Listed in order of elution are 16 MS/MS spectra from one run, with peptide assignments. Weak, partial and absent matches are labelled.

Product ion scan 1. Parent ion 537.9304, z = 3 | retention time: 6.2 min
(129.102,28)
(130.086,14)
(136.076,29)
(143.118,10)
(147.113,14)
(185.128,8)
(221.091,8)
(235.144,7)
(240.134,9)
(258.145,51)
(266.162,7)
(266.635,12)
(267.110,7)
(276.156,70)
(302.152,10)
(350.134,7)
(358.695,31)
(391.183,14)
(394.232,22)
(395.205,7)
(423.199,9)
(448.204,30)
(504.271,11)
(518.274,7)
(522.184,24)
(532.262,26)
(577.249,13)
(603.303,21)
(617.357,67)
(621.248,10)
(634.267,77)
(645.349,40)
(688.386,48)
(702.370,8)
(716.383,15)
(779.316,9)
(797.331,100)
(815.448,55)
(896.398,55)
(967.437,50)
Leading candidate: HKEHIAVYGEGN[+0.9840]EK
Assignment confidence: confident
Error: +0.3 ppm
Peak identities: y1 = 147.11 | y2 = 276.16 | y3 = 391.18 | y4 = 448.20 | y5 = 577.25 | y6 = 634.27 | y7 = 797.33 | y8 = 896.40 | y9 = 967.44 | b2 = 266.16 | b3 = 395.21 | b4 = 532.26 | b4²⁺ = 266.64 | b5 = 645.35 | b6 = 716.38 | b6²⁺ = 358.70 | b7 = 815.45 | b9²⁺ = 518.27 | y1-H2O = 129.10 | y1-NH3 = 130.09 | y2-H2O = 258.15 | y7-H2O = 779.32 | a4 = 504.27 | a6 = 688.39 | IA internal = 185.13 | YG internal = 221.09 | EH internal = 267.11 | YGE internal = 350.13 | imm. Y = 136.08

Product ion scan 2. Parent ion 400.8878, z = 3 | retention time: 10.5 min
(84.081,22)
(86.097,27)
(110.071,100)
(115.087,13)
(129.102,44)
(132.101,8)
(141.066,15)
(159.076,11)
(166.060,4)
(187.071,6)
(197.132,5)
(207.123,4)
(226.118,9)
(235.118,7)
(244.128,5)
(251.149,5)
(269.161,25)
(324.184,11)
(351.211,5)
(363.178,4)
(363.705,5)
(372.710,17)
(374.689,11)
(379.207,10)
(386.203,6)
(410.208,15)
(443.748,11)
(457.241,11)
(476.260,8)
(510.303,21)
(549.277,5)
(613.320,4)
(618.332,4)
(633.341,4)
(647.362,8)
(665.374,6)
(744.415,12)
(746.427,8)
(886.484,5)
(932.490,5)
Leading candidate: ADKAAPHGAIHL
Assignment confidence: confident
Error: +0.4 ppm
Peak identities: y1 = 132.10 | y2 = 269.16 | y5 = 510.30 | y6 = 647.36 | y6²⁺ = 324.18 | y7 = 744.42 | y7²⁺ = 372.71 | y9 = 886.48 | y9²⁺ = 443.75 | b2 = 187.07 | b4 = 386.20 | b5 = 457.24 | b8²⁺ = 374.69 | b9²⁺ = 410.21 | b10 = 932.49 | y2-H2O = 251.15 | a2 = 159.08 | PH-CO internal = 207.12 | PH internal = 235.12 | DK internal = 244.13 | APHG internal = 363.18 | HGAI internal = 379.21 | PHGAI internal = 476.26 | PHGAIH internal = 613.32 | imm. K-NH3 = 84.08 | imm. L/I = 86.10 | imm. H = 110.07

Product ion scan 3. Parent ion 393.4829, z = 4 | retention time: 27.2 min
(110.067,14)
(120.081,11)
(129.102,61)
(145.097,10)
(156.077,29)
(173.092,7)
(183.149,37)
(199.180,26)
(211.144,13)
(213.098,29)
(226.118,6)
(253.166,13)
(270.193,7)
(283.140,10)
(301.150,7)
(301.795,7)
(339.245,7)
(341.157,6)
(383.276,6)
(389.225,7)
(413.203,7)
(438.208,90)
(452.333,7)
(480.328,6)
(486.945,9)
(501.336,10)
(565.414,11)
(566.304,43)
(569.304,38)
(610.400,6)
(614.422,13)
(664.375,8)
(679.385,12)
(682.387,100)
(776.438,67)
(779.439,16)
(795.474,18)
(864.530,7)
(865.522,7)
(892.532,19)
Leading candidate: IIRPISDPIKPQGH
Assignment confidence: confident
Error: +2.1 ppm
Peak identities: y1 = 156.08 | y2 = 213.10 | y3 = 341.16 | y4 = 438.21 | y5 = 566.30 | y6 = 679.39 | y7 = 776.44 | b3 = 383.28 | b4 = 480.33 | b7 = 795.47 | b8 = 892.53 | a2 = 199.18 | a4 = 452.33 | a8 = 864.53 | p-NH3⁴⁺ = 389.23 | PI-CO internal = 183.15 | PI internal = 211.14 | PQ internal = 226.12 | IR internal = 270.19 | PQG internal = 283.14 | PISD internal = 413.20

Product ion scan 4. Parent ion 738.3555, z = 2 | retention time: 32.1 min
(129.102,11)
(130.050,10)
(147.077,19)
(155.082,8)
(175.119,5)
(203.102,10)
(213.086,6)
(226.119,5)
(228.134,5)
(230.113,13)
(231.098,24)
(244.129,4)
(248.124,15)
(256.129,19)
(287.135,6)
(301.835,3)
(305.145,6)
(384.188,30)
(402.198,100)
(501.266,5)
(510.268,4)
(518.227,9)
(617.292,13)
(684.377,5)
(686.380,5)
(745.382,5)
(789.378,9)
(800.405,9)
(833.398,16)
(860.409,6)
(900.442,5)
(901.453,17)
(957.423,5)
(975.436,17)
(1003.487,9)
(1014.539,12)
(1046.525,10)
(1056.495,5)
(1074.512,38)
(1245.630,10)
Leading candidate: VDDKPAYGEVPGTQ
Assignment confidence: fairly confident
Error: +1.7 ppm
Peak identities: y1 = 147.08 | y2 = 248.12 | y3 = 305.15 | y4 = 402.20 | y5 = 501.27 | b7 = 789.38 | b9 = 975.44 | b10 = 1074.51 | y1-NH3 = 130.05 | y2-H2O = 230.11 | y2-NH3 = 231.10 | y3-H2O = 287.14 | y4-H2O = 384.19 | b9-H2O = 957.42 | b10-H2O = 1056.50 | PG internal = 155.08 | DK internal = 244.13 | PGT internal = 256.13 | PAYGE internal = 518.23 | PAYGEV internal = 617.29

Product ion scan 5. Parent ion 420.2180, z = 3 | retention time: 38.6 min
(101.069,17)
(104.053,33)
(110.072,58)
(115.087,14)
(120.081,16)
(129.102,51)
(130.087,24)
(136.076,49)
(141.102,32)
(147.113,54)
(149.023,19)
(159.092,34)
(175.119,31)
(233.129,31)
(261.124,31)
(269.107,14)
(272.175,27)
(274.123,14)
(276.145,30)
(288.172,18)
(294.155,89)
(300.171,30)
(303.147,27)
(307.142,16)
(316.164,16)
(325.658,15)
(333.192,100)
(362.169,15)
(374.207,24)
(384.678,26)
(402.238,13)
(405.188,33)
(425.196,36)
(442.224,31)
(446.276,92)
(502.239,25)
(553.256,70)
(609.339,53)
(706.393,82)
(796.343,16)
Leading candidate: GVHMQPYLWK
Assignment confidence: confident
Error: -0.5 ppm
Peak identities: y1 = 147.11 | y2 = 333.19 | y3 = 446.28 | y4 = 609.34 | y5 = 706.39 | b3 = 294.16 | b4 = 425.20 | b5 = 553.26 | b6²⁺ = 325.66 | y1-NH3 = 130.09 | y2-NH3 = 316.16 | b3-H2O = 276.15 | b7-NH3 = 796.34 | a2 = 129.10 | PY-CO internal = 233.13 | PY internal = 261.12 | HM internal = 269.11 | LW-CO internal = 272.18 | LW internal = 300.17 | PYL internal = 374.21 | imm. M = 104.05 | imm. H = 110.07 | imm. Y = 136.08 | imm. W = 159.09

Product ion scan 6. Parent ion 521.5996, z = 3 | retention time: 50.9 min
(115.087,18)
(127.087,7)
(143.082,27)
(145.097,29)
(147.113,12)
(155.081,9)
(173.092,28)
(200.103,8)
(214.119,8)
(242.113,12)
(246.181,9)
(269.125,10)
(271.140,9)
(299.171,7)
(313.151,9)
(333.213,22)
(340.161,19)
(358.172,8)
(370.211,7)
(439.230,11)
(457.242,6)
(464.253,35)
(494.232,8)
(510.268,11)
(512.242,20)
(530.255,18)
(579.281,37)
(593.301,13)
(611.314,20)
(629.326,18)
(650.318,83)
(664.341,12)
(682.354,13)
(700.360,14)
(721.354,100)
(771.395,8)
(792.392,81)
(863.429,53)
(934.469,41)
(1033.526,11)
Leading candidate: ATSAAGAVAAAAADMSVK
Assignment confidence: confident
Error: -0.0 ppm
Peak identities: y1 = 147.11 | y2 = 246.18 | y3 = 333.21 | y4 = 464.25 | y5 = 579.28 | y6 = 650.32 | y7 = 721.35 | y8 = 792.39 | y9 = 863.43 | y10 = 934.47 | y11 = 1033.53 | b2 = 173.09 | b7 = 530.26 | b8 = 629.33 | b9 = 700.36 | b10 = 771.40 | b2-H2O = 155.08 | b3-H2O = 242.11 | b4-H2O = 313.15 | b7-H2O = 512.24 | b8-H2O = 611.31 | b9-H2O = 682.35 | a2 = 145.10 | AA-CO internal = 115.09 | AA internal = 143.08 | AAG internal = 200.10 | AAA internal = 214.12 | AAGA internal = 271.14 | AGAV internal = 299.17

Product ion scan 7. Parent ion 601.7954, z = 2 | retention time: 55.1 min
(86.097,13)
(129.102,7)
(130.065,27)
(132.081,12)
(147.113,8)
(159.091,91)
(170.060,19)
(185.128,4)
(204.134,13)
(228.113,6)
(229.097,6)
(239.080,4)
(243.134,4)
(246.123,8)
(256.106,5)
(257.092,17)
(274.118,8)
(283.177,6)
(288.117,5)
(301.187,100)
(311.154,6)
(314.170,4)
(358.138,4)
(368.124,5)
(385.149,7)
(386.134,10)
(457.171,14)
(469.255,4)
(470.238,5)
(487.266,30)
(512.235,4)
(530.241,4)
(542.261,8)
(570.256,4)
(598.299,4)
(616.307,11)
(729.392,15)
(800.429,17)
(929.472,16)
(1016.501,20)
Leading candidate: WSEALEWPGK
Assignment confidence: confident
Error: -0.4 ppm
Peak identities: y1 = 147.11 | y2 = 204.13 | y3 = 301.19 | y4 = 487.27 | y5 = 616.31 | y6 = 729.39 | y7 = 800.43 | y8 = 929.47 | y9 = 1016.50 | b2 = 274.12 | y1-H2O = 129.10 | y3-H2O = 283.18 | y4-H2O = 469.26 | y4-NH3 = 470.24 | y5-H2O = 598.30 | b2-H2O = 256.11 | b3-H2O = 385.15 | a2 = 246.12 | AL internal = 185.13 | LE internal = 243.13 | SEA internal = 288.12 | EAL internal = 314.17 | imm. L/I = 86.10 | imm. W = 159.09

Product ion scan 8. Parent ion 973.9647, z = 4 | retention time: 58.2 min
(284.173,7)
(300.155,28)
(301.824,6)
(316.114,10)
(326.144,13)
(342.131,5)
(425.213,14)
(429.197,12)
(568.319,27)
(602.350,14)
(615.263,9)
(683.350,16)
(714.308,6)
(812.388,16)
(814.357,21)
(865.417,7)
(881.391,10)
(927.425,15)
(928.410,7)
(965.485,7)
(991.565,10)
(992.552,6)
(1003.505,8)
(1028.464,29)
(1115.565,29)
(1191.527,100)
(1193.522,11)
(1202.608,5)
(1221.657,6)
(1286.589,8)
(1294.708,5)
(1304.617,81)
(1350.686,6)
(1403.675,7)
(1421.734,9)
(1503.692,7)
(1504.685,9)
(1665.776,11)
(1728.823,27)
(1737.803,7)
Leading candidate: AEVEADEAETEPLRPTPITDPNNVIYTDEN[+0.9840]GVQHK
Assignment confidence: fairly confident
Error: +0.3 ppm
Peak identities: y2 = 284.17 | y5 = 568.32 | y6 = 683.35 | y7 = 812.39 | y8 = 927.43 | y9 = 1028.46 | y10 = 1191.53 | y11 = 1304.62 | y12 = 1403.68 | y15 = 1728.82 | b3 = 300.16 | b4 = 429.20 | b6 = 615.26 | y11-H2O = 1286.59 | EAD internal = 316.11 | PNN internal = 326.14 | PNNV internal = 425.21

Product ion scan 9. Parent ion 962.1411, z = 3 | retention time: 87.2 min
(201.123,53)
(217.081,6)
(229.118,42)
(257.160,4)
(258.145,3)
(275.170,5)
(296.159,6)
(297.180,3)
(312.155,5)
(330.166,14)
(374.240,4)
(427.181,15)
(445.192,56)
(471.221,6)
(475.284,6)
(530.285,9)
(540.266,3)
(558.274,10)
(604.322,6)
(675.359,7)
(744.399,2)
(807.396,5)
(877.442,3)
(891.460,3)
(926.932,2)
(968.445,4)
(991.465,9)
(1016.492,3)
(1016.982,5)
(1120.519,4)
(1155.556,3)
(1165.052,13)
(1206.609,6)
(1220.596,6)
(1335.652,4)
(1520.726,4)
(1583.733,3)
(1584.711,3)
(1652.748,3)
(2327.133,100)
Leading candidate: DITDLPPTPITHFSEVEN[+0.9840]AMAETVQK
Assignment confidence: doubtful
Other possibilities: DITDLPPTPITHFSEVENAMAETVQK with an M+1 precursor (doubtful)
Deamidation and a 13C precursor both add about 1 Da.
Peak identities under the best match: y2 = 275.17 | y3 = 374.24 | y4 = 475.28 | y5 = 604.32 | y6 = 675.36 | y8 = 877.44 | y11 = 1220.60 | y14 = 1583.73 | y18²⁺ = 1016.49 | y21 = 2327.13 | b2 = 229.12 | b3 = 330.17 | b4 = 445.19 | b5 = 558.27 | y2-H2O = 257.16 | y2-NH3 = 258.15 | y21-NH3²⁺ = 1155.56 | b3-H2O = 312.16 | b4-H2O = 427.18 | b5-H2O = 540.27 | a2 = 201.12 | a5 = 530.29 | TD internal = 217.08 | PPT internal = 296.16

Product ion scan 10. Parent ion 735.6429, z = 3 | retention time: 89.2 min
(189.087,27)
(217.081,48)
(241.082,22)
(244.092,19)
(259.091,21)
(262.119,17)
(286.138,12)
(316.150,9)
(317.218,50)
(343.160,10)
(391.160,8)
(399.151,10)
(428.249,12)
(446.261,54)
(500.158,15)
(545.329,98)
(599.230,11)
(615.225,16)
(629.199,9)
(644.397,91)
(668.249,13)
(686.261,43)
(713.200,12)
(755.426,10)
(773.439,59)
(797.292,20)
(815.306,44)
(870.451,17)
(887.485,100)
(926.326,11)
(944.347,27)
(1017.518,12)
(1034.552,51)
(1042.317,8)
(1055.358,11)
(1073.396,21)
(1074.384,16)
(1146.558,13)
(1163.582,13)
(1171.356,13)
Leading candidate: SEVDS[+79.9663]DAEEEFNEVVEGIK
Assignment confidence: fairly confident
Error: +1.0 ppm
Peak identities: y3 = 317.22 | y4 = 446.26 | y5 = 545.33 | y6 = 644.40 | y7 = 773.44 | y8 = 887.49 | y9 = 1034.55 | b2 = 217.08 | b3 = 316.15 | b6 = 713.20 | b9 = 1042.32 | b10 = 1171.36 | y4-H2O = 428.25 | y7-H2O = 755.43 | y8-NH3 = 870.45 | y9-NH3 = 1017.52 | y10-NH3 = 1146.56 | b6-H3PO4 = 615.23 | b7-H3PO4 = 686.26 | b8-H3PO4 = 815.31 | b9-H3PO4 = 944.35 | b10-H3PO4 = 1073.40 | a2 = 189.09 | EE-H2O internal = 241.08 | NE internal = 244.09 | EE internal = 259.09 | FN internal = 262.12 | VEG internal = 286.14 | NEV internal = 343.16 | EFN internal = 391.16

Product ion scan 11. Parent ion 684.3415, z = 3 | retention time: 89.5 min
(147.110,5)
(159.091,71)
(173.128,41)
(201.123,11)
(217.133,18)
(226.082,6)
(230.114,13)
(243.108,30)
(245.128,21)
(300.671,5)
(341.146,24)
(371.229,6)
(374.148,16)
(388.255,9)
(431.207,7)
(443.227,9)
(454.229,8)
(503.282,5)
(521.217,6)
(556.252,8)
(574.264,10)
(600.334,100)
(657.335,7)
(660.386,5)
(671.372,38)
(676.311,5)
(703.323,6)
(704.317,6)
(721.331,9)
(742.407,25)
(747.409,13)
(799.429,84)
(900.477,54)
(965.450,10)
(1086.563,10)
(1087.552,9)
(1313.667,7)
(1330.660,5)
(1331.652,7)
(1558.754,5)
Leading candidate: SINQMFPFWTGAAPDQLK
Assignment confidence: confident
Error: +2.2 ppm
Peak identities: y1 = 147.11 | y3 = 388.26 | y4 = 503.28 | y5 = 600.33 | y5²⁺ = 300.67 | y6 = 671.37 | y7 = 742.41 | y8 = 799.43 | y9 = 900.48 | y10 = 1086.56 | b2 = 201.12 | b4 = 443.23 | b5 = 574.26 | b6 = 721.33 | b8 = 965.45 | y3-NH3 = 371.23 | y12-NH3²⁺ = 657.34 | b5-H2O = 556.25 | b6-H2O = 703.32 | a2 = 173.13 | FP-CO internal = 217.13 | TGA internal = 230.11 | NQ internal = 243.11 | FP internal = 245.13 | PDQ internal = 341.15 | NQM internal = 374.15 | PFW internal = 431.21 | PDQL internal = 454.23 | NQMF internal = 521.22 | imm. W = 159.09

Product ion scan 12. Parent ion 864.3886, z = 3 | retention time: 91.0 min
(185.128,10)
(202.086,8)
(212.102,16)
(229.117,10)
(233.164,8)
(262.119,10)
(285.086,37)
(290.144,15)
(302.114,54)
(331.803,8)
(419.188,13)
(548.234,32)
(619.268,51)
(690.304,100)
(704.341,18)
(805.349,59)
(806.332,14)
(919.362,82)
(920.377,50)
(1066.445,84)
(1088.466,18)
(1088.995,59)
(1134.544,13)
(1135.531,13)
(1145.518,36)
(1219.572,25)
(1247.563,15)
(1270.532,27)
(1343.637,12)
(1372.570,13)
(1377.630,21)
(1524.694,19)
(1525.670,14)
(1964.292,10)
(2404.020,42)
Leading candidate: WDIGSLRDFETGFFNDAAEEDR with an M+1 precursor
Assignment confidence: confident
Peak identities: y2 = 290.14 | y3 = 419.19 | y4 = 548.23 | y5 = 619.27 | y6 = 690.30 | y8 = 919.36 | y9 = 1066.45 | y11 = 1270.53 | y19²⁺ = 1088.47 | b2 = 302.11 | b10 = 1219.57 | b12 = 1377.63 | b13 = 1524.69 | DI internal = 229.12 | FN internal = 262.12

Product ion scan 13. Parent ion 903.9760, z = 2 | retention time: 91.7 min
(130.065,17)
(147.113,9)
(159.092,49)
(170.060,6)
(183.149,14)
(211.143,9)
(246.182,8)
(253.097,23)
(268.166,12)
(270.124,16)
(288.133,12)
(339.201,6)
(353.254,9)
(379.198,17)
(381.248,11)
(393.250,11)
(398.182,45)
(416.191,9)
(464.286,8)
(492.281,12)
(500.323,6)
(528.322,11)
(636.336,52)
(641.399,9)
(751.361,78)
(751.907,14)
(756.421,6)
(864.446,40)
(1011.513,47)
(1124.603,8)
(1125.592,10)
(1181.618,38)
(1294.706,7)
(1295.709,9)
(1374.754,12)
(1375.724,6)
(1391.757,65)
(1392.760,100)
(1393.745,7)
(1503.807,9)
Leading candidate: WTQPLGLFIN[+0.9840]NEFVK
Assignment confidence: fairly confident
Error: +1.2 ppm
Peak identities: y1 = 147.11 | y2 = 246.18 | y3 = 393.25 | y5 = 636.34 | y6 = 751.36 | y7 = 864.45 | y8 = 1011.51 | y9 = 1124.60 | y10 = 1181.62 | y11 = 1294.71 | y12 = 1391.76 | b2 = 288.13 | b3 = 416.19 | b2-H2O = 270.12 | b3-H2O = 398.18 | PL-CO internal = 183.15 | PL internal = 211.14 | PLG internal = 268.17 | QPL internal = 339.20 | PLGL internal = 381.25 | PLGLFI internal = 641.40 | imm. W = 159.09 | y11 iso1 = 1295.71 | y12 iso1 = 1392.76

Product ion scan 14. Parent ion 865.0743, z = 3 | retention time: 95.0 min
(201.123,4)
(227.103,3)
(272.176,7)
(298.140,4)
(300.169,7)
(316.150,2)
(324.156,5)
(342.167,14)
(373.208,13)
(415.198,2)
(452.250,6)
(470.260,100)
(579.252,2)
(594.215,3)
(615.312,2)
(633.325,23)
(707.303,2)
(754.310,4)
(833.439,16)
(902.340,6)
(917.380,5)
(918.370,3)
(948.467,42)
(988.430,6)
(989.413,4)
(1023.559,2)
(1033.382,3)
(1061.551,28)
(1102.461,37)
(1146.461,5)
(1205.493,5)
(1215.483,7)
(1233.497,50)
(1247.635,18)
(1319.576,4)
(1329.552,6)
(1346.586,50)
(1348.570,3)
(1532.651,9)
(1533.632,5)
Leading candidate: SIWDDHYANMLWLDSIYPPEK
Assignment confidence: fairly confident
Error: +0.6 ppm
Peak identities: y3 = 373.21 | y4 = 470.26 | y5 = 633.33 | y7 = 833.44 | y8 = 948.47 | y9 = 1061.55 | y10 = 1247.64 | b2 = 201.12 | b6 = 754.31 | b7 = 917.38 | b9 = 1102.46 | b10 = 1233.50 | b11 = 1346.59 | b12 = 1532.65 | y4-H2O = 452.25 | y5-H2O = 615.31 | b10-H2O = 1215.48 | b11-NH3 = 1329.55 | PE internal = 227.10 | IW-CO internal = 272.18 | LDS-H2O internal = 298.14 | IW internal = 300.17 | LDS internal = 316.15 | PPE internal = 324.16 | IWD internal = 415.20

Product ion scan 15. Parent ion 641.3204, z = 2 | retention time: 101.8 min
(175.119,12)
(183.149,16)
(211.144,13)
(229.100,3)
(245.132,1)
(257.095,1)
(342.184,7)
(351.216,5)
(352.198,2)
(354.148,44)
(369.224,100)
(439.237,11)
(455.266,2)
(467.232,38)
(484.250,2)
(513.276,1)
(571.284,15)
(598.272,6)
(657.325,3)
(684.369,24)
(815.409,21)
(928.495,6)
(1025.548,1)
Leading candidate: C[+39.9949]LPLMLSDPPR
Assignment confidence: leaning
Peak identities: y1 = 175.12 | y3 = 369.22 | y4 = 484.25 | y5 = 571.28 | y6 = 684.37 | y7 = 815.41 | y8 = 928.50 | y9 = 1025.55 | y9²⁺ = 513.28 | b2 = 257.10 | b3 = 354.15 | b4 = 467.23 | b5 = 598.27 | y3-H2O = 351.22 | y3-NH3 = 352.20 | a2 = 229.10 | a4 = 439.24 | LP-CO internal = 183.15 | LP internal = 211.14 | LM internal = 245.13 | PLM internal = 342.18 | LPLM internal = 455.27 | PLMLSD internal = 657.33

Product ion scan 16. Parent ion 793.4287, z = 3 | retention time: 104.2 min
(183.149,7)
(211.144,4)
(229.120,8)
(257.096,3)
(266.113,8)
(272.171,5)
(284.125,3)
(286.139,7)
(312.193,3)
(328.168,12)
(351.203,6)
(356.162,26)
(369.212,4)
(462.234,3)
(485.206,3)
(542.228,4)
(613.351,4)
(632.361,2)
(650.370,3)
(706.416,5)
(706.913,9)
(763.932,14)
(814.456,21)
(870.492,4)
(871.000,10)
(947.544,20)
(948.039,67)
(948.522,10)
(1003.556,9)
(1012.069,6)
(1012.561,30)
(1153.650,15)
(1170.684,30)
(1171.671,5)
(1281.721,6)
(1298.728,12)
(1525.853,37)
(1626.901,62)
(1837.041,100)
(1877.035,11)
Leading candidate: C[+39.9949]LVEGPLTNLQPSLLQFGRPR
Assignment confidence: leaning
Peak identities: y2 = 272.17 | y5 = 632.36 | y10 = 1170.68 | y11 = 1298.73 | y12²⁺ = 706.42 | y13 = 1525.85 | y14 = 1626.90 | y15²⁺ = 870.49 | y16 = 1837.04 | y17²⁺ = 947.54 | y18²⁺ = 1012.07 | b2 = 257.10 | b3 = 356.16 | b4 = 485.21 | b5 = 542.23 | y10-NH3 = 1153.65 | y11-NH3 = 1281.72 | y17-NH3 = 1877.04 | y18-NH3²⁺ = 1003.56 | a3 = 328.17 | PL-CO internal = 183.15 | PL internal = 211.14 | EGP-H2O internal = 266.11 | EGP internal = 284.13 | VEG internal = 286.14 | PLT internal = 312.19 | GPLT internal = 369.21

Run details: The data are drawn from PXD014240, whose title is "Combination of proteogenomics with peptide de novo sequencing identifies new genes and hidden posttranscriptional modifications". Sample: Sordaria macrospora. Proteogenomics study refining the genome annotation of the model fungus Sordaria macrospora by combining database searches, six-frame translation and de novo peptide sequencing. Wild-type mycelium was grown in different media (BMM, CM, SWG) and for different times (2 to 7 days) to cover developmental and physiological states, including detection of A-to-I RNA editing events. Recorded for this sample: strain: R19027 (wild type); genotype: wild type; genome: PRJNA391581; material: mycelium; time: 7 days; medium: BMM liquid medium; method: trypsin digestion, pH 8. Proteins were subjected to digestion with trypsin.